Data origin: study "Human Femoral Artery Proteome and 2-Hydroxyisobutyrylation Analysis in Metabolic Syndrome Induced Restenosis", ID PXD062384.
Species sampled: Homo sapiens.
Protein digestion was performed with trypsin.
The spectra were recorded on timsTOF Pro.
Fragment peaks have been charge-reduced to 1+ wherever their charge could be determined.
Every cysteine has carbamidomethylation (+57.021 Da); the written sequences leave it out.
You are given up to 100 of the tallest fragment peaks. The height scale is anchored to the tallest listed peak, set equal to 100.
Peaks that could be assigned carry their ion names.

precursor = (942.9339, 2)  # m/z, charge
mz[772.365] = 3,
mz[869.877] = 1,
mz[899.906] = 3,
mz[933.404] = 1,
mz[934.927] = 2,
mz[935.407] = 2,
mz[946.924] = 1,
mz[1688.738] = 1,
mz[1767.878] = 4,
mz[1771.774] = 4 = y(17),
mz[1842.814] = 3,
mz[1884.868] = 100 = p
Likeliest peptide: LPVGSQCSVDLESASGEK and a sodium ion in place of a proton (+21.982 Da), position not fixed by the fragments
Estimated confidence: 40%
Other candidates: n/a